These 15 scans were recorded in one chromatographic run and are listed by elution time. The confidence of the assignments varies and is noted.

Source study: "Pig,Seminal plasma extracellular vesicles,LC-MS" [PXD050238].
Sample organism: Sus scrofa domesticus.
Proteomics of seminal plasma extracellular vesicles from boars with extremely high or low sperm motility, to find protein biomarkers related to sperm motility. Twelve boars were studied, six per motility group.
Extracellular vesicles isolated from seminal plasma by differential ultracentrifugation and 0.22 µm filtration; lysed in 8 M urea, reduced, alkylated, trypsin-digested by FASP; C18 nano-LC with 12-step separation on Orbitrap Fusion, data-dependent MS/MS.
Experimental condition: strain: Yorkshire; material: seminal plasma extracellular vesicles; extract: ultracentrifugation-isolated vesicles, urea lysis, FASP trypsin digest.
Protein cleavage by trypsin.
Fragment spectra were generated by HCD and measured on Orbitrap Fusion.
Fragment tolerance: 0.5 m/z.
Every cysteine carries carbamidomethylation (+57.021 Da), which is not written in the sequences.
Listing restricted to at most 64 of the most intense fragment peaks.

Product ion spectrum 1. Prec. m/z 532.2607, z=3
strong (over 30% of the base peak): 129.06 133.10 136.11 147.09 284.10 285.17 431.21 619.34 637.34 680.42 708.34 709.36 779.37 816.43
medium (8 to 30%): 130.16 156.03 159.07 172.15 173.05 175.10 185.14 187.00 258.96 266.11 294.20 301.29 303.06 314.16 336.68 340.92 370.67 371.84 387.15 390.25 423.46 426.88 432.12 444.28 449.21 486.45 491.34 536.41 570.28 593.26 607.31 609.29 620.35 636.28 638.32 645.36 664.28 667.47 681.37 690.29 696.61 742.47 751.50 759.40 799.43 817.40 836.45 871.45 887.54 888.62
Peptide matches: {"YRESTAAGNDVFHK": "99%"}
Matched peaks: 147.09 is y(1), 284.10 is y(2), 431.21 is y(3), 645.36 is y(5), 759.40 is y(6), 816.43 is y(7), 887.54 is y(8), 444.28 is y(8) 2+, 449.21 is b(3), 637.34 is b(5), 708.34 is b(6), 779.37 is b(7), 390.25 is b(7) 2+, 836.45 is b(8), 129.06 is y(1)-H2O, 799.43 is y(7)-NH3, 619.34 is b(5)-H2O, 690.29 is b(6)-H2O, 609.29 is a(5), 136.11 is immonium Y, 432.12 is y(3) isotope, 620.35 is b(5)-H2O isotope, 709.36 is b(6) isotope, 817.40 is y(7) isotope, 888.62 is y(8) isotope

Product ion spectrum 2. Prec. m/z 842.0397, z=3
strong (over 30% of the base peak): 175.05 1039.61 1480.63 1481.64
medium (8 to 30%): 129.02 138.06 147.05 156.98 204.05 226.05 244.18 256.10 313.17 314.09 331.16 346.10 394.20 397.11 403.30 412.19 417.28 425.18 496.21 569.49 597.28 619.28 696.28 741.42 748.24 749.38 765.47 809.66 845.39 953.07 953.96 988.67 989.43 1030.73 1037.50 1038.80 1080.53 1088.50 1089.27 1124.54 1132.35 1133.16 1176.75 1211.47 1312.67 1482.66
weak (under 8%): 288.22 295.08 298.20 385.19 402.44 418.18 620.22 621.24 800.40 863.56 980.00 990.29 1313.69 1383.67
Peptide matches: {"SSSSVTASEAHPATSSSSDESDLER": "99%"}
Matched peaks: 417.28 is y(3), 619.28 is y(5), 748.24 is y(6), 863.56 is y(7), 1037.50 is y(9), 1124.54 is y(10), 1211.47 is y(11), 1312.67 is y(12), 1383.67 is y(13), 1480.63 is y(14), 809.66 is y(15) 2+, 953.07 is y(18) 2+, 988.67 is y(19) 2+, 1038.80 is y(20) 2+, 1088.50 is y(21) 2+, 1132.35 is y(22) 2+, 800.40 is y(15)-H2O 2+, 244.18 is b(3)-H2O, 331.16 is b(4)-H2O, 147.05 is a(2), 156.98 is b(2)-H2O or y(1)-H2O, 175.05 is y(1) or b(2)

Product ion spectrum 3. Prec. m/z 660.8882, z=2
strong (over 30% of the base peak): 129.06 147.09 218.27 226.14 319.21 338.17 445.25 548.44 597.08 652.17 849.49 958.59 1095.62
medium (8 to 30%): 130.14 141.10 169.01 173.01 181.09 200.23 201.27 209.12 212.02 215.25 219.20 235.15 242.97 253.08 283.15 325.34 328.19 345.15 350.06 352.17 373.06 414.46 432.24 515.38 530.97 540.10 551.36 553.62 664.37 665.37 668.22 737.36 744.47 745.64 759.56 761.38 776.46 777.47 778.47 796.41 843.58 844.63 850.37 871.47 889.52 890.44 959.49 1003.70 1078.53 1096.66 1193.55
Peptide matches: {"KPHDVAQLITAK": "99%"}
Matched peaks: 147.09 is y(1), 218.27 is y(2), 319.21 is y(3), 432.24 is y(4), 744.47 is y(7), 843.58 is y(8), 958.59 is y(9), 1095.62 is y(10), 548.44 is y(10) 2+, 597.08 is y(11) 2+, 226.14 is b(2), 776.46 is b(7), 889.52 is b(8), 445.25 is b(8) 2+, 129.06 is y(1)-H2O, 200.23 is y(2)-H2O, 209.12 is b(2)-NH3, 345.15 is b(3)-H2O, 871.47 is b(8)-H2O, 652.17 is precursor-H2O 2+, 745.64 is y(7) isotope, 844.63 is y(8) isotope, 890.44 is b(8) isotope, 959.49 is y(9) isotope, 1096.66 is y(10) isotope

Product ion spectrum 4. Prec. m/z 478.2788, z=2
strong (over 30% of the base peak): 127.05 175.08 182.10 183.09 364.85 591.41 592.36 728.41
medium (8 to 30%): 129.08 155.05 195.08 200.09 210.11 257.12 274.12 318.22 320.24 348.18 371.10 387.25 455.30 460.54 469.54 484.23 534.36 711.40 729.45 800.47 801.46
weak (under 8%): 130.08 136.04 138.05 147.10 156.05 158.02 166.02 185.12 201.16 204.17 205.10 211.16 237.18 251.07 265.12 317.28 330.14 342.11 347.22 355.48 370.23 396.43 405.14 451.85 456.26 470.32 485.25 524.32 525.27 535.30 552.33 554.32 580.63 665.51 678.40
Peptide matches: {"QVHGFLVR": "99%"}
Matched peaks: 175.08 is y(1), 274.12 is y(2), 387.25 is y(3), 534.36 is y(4), 591.41 is y(5), 728.41 is y(6), 364.85 is y(6) 2+, 158.02 is y(1)-NH3, 257.12 is y(2)-NH3, 370.23 is y(3)-NH3, 711.40 is y(6)-NH3, 210.11 is b(2)-H2O, 347.22 is b(3)-H2O, 348.18 is b(3)-NH3, 405.14 is b(4)-NH3, 552.33 is b(5)-NH3, 200.09 is a(2), 469.54 is precursor-H2O 2+, 535.30 is y(4) isotope, 592.36 is y(5) isotope, 729.45 is y(6) isotope

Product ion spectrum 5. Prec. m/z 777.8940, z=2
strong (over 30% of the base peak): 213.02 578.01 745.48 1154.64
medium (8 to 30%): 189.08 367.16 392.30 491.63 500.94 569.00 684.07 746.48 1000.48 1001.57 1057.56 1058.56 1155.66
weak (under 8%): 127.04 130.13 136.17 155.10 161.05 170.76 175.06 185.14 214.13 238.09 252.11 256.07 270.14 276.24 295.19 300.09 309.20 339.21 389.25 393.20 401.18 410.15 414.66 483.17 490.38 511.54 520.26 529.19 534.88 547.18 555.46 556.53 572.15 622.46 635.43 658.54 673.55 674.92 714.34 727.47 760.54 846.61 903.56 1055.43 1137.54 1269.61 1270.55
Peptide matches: {"TSPDPGPGTPTGTLTR": "99%"}
Matched peaks: 175.06 is y(1), 276.24 is y(2), 389.25 is y(3), 490.38 is y(4), 547.18 is y(5), 745.48 is y(7), 846.61 is y(8), 903.56 is y(9), 1000.48 is y(10), 500.94 is y(10) 2+, 1057.56 is y(11), 1154.64 is y(12), 578.01 is y(12) 2+, 1269.61 is y(13), 684.07 is y(14) 2+, 189.08 is b(2), 401.18 is b(4), 1137.54 is y(12)-NH3, 569.00 is y(12)-H2O 2+, 161.05 is a(2), 746.48 is y(7) isotope, 1001.57 is y(10) isotope, 1058.56 is y(11) isotope, 1155.66 is y(12) isotope, 1270.55 is y(13) isotope

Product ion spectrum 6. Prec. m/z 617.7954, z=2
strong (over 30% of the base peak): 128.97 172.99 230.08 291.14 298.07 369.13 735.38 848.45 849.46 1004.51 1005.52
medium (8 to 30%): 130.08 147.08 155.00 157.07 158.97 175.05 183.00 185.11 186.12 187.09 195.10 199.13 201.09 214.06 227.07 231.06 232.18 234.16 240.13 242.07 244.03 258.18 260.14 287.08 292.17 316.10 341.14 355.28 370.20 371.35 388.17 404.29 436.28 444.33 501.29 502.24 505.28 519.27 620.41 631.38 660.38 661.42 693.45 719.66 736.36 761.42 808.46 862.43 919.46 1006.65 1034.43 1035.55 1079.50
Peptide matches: {"EADAIDDTLGSK": "99%"}
Matched peaks: 147.08 is y(1), 234.16 is y(2), 291.14 is y(3), 404.29 is y(4), 505.28 is y(5), 620.41 is y(6), 735.38 is y(7), 848.45 is y(8), 919.46 is y(9), 1034.43 is y(10), 201.09 is b(2), 316.10 is b(3), 183.00 is b(2)-H2O, 298.07 is b(3)-H2O, 369.13 is b(4)-H2O, 172.99 is a(2), 370.20 is b(4)-H2O isotope, 736.36 is y(7) isotope, 849.46 is y(8) isotope, 1035.55 is y(10) isotope

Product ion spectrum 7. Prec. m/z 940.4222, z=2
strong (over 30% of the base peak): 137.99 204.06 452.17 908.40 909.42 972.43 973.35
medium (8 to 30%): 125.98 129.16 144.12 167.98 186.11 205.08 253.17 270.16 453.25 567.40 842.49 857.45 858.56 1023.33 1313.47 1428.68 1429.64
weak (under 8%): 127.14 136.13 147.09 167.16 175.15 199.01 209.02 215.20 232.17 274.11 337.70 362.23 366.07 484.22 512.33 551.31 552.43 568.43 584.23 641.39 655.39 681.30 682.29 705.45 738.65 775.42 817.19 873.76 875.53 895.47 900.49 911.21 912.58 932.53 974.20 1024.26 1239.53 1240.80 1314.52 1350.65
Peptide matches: {"IRLEETDDPEDDYGGR": "99%"}
Matched peaks: 175.15 is y(1), 232.17 is y(2), 452.17 is y(4), 567.40 is y(5), 682.29 is y(6), 908.40 is y(8), 1023.33 is y(9), 1239.53 is y(11), 270.16 is b(2), 512.33 is b(4), 641.39 is b(5), 857.45 is b(7), 972.43 is b(8), 1313.47 is b(11), 1428.68 is b(12), 253.17 is b(2)-NH3, 484.22 is a(4), 136.13 is immonium Y, 453.25 is y(4) isotope, 568.43 is y(5) isotope, 858.56 is b(7) isotope, 909.42 is y(8) isotope, 973.35 is b(8) isotope, 1024.26 is y(9) isotope, 1314.52 is b(11) isotope, 1429.64 is b(12) isotope

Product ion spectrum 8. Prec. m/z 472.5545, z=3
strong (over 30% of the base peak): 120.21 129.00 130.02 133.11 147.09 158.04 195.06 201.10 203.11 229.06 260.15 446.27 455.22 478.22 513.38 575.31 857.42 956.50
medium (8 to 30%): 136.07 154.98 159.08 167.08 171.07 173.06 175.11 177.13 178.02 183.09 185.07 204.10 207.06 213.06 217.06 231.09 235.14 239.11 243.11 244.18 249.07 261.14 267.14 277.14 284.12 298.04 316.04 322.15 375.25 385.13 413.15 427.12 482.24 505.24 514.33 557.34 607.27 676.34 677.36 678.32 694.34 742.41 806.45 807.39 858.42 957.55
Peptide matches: {"GHPDAESFEADLK": "99%"}
Matched peaks: 147.09 is y(1), 260.15 is y(2), 375.25 is y(3), 446.27 is y(4), 575.31 is y(5), 505.24 is y(9) 2+, 195.06 is b(2), 478.22 is b(5), 607.27 is b(6), 694.34 is b(7), 129.00 is y(1)-H2O, 243.11 is y(2)-NH3, 167.08 is a(2), 120.21 is immonium F

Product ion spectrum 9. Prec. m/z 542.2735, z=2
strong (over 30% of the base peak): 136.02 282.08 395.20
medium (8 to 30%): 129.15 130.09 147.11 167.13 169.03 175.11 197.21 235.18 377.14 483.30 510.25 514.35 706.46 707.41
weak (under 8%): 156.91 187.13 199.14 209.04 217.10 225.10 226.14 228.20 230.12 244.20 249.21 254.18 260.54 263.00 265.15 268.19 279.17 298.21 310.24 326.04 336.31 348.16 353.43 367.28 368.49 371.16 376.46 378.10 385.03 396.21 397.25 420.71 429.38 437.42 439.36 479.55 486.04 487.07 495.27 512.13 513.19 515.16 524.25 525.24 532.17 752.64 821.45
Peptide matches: {"VYDPVAEYK": "99%"}
Matched peaks: 147.11 is y(1), 310.24 is y(2), 439.36 is y(3), 510.25 is y(4), 706.46 is y(6), 821.45 is y(7), 129.15 is y(1)-H2O, 235.18 is a(2), 136.02 is immonium Y

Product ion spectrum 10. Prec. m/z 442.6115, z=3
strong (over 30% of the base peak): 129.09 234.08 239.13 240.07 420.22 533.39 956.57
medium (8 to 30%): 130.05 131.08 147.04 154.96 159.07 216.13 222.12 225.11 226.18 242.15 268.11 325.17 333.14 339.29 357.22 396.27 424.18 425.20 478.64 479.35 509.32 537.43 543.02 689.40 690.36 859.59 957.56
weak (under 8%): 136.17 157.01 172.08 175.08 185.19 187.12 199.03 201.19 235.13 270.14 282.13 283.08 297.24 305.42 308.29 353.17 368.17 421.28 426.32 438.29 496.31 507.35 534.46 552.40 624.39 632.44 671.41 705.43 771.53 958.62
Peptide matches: {"IQKPGIGVISVSK": "99%"}
Matched peaks: 147.04 is y(1), 234.08 is y(2), 333.14 is y(3), 420.22 is y(4), 533.39 is y(5), 632.44 is y(6), 689.40 is y(7), 859.59 is y(9), 956.57 is y(10), 478.64 is y(10) 2+, 543.02 is y(11) 2+, 242.15 is b(2), 129.09 is y(1)-H2O, 216.13 is y(2)-H2O, 671.41 is y(7)-H2O, 225.11 is b(2)-NH3, 353.17 is b(3)-NH3, 507.35 is b(5)-NH3, 496.31 is a(5), 534.46 is y(5) isotope, 690.36 is y(7) isotope, 957.56 is y(10) isotope

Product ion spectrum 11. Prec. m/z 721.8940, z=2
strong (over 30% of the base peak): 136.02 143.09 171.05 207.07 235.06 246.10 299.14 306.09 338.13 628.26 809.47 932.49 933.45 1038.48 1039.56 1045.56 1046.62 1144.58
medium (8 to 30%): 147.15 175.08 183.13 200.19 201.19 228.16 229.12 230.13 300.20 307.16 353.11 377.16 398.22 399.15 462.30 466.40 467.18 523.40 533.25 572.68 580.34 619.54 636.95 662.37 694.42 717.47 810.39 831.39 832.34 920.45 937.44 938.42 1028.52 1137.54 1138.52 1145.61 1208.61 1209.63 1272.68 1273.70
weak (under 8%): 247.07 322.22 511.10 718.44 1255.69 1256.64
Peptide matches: {"AVQVLTNHLEYR": "99%"}
Matched peaks: 175.08 is y(1), 338.13 is y(2), 467.18 is y(3), 580.34 is y(4), 717.47 is y(5), 831.39 is y(6), 932.49 is y(7), 1045.56 is y(8), 523.40 is y(8) 2+, 1144.58 is y(9), 572.68 is y(9) 2+, 1272.68 is y(10), 636.95 is y(10) 2+, 171.05 is b(2), 299.14 is b(3), 398.22 is b(4), 511.10 is b(5), 1028.52 is y(8)-NH3, 1255.69 is y(10)-NH3, 143.09 is a(2), 136.02 is immonium Y, 399.15 is b(4) isotope, 718.44 is y(5) isotope, 832.34 is y(6) isotope, 933.45 is y(7) isotope, 1046.62 is y(8) isotope, 1145.61 is y(9) isotope

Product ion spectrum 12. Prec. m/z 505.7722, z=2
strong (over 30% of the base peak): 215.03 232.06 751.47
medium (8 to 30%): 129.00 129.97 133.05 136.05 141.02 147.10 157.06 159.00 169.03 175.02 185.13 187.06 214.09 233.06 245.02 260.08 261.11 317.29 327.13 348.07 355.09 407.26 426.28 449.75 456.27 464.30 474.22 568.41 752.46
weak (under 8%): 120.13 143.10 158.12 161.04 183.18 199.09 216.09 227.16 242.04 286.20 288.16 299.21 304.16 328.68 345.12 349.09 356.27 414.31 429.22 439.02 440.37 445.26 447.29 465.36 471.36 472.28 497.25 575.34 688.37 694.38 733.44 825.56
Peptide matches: {"CVGSSIFLK": "99%"}
Matched peaks: 147.10 is y(1), 407.26 is y(3), 304.16 is y(5) 2+, 694.38 is y(6), 751.47 is y(7), 260.08 is b(2), 129.00 is y(1)-H2O, 299.21 is b(3)-H2O, 133.05 is a(1), 232.06 is a(2), 120.13 is immonium F, 752.46 is y(7) isotope

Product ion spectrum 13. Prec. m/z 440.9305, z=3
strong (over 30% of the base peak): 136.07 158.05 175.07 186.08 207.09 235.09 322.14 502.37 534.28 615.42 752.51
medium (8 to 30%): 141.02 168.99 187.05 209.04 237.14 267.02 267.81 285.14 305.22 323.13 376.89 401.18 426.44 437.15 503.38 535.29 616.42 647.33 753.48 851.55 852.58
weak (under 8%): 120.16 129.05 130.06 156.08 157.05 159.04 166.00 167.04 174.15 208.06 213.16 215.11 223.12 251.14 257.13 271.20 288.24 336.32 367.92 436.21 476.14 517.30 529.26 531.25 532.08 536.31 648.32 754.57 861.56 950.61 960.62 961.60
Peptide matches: {"NAGQVVHLTLIR": "99%"}
Matched peaks: 175.07 is y(1), 288.24 is y(2), 502.37 is y(4), 615.42 is y(5), 752.51 is y(6), 376.89 is y(6) 2+, 851.55 is y(7), 426.44 is y(7) 2+, 950.61 is y(8), 186.08 is b(2), 285.14 is b(6) 2+, 517.30 is b(10) 2+, 271.20 is y(2)-NH3, 168.99 is b(2)-NH3, 158.05 is a(2), 215.11 is a(3), 401.18 is y(3) or b(8)-H2O 2+, 503.38 is y(4) isotope, 616.42 is y(5) isotope, 753.48 is y(6) isotope, 852.58 is y(7) isotope

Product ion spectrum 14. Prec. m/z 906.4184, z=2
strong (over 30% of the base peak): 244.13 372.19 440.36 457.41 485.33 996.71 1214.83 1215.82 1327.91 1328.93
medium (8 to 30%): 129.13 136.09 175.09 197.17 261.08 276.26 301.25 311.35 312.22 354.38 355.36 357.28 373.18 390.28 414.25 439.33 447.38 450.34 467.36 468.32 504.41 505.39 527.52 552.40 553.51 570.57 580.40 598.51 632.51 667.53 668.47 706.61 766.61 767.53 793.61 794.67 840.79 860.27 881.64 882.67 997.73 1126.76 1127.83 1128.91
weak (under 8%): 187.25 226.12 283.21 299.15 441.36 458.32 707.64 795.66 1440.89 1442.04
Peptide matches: {"AGDQIISMDDVYGGTNR": "99%"}
Matched peaks: 175.09 is y(1), 390.28 is y(3), 447.38 is y(4), 504.41 is y(5), 766.61 is y(7), 881.64 is y(8), 996.71 is y(9), 1214.83 is y(11), 1327.91 is y(12), 1440.89 is y(13), 129.13 is b(2), 244.13 is b(3), 372.19 is b(4), 485.33 is b(5), 598.51 is b(6), 226.12 is b(3)-H2O, 354.38 is b(4)-H2O, 355.36 is b(4)-NH3, 467.36 is b(5)-H2O, 468.32 is b(5)-NH3, 580.40 is b(6)-H2O, 457.41 is a(5), 570.57 is a(6), 667.53 is y(6) or b(7)-H2O, 1127.83 is y(10) or b(11)-H2O, 136.09 is immonium Y, 373.18 is b(4) isotope, 505.39 is y(5) isotope, 767.53 is y(7) isotope, 882.67 is y(8) isotope, 997.73 is y(9) isotope, 1215.82 is y(11) isotope, 1328.93 is y(12) isotope, 1442.04 is y(13) isotope

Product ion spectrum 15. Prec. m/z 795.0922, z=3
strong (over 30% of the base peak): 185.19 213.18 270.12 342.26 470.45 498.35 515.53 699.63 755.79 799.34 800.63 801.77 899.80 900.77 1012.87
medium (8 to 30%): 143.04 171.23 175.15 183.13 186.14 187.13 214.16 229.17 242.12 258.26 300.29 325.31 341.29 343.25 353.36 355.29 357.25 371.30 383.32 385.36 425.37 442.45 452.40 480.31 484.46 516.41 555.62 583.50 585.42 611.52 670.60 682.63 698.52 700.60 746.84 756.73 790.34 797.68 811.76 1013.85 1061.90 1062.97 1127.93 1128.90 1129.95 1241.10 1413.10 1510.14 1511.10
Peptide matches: {"EQSLPSVMGSIPEGVLEDIKVR": "50%"}
Matched peaks: 175.15 is y(1), 515.53 is y(4), 1127.93 is y(21) 2+, 498.35 is y(4)-NH3, 258.26 is b(2) or y(4) 2+, 516.41 is y(4) isotope